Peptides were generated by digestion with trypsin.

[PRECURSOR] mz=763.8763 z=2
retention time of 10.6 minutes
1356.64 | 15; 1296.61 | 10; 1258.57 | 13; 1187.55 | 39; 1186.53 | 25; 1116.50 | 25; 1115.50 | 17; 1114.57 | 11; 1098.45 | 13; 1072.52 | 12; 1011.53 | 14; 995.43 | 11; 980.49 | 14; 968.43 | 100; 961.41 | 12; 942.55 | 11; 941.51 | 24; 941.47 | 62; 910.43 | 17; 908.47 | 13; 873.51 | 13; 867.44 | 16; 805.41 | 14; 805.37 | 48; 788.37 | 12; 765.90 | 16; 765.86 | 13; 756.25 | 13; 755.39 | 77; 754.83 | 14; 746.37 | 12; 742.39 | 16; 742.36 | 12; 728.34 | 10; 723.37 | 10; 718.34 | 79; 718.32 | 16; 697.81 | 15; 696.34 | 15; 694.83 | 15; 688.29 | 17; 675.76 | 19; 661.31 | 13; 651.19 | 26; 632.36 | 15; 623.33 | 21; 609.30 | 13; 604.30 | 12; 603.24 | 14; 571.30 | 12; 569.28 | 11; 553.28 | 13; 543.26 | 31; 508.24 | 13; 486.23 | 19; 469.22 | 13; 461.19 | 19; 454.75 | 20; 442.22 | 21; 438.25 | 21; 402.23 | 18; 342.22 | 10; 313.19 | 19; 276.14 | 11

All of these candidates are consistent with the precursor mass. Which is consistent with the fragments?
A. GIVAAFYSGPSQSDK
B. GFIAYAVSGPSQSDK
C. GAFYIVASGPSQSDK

(A)

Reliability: 99%
Annotation:
- y6, 661.31
- y7, 718.34
- y8, 805.37
- y9, 968.43
- y10, 1115.50
- y11, 1186.53
- y13, 1356.64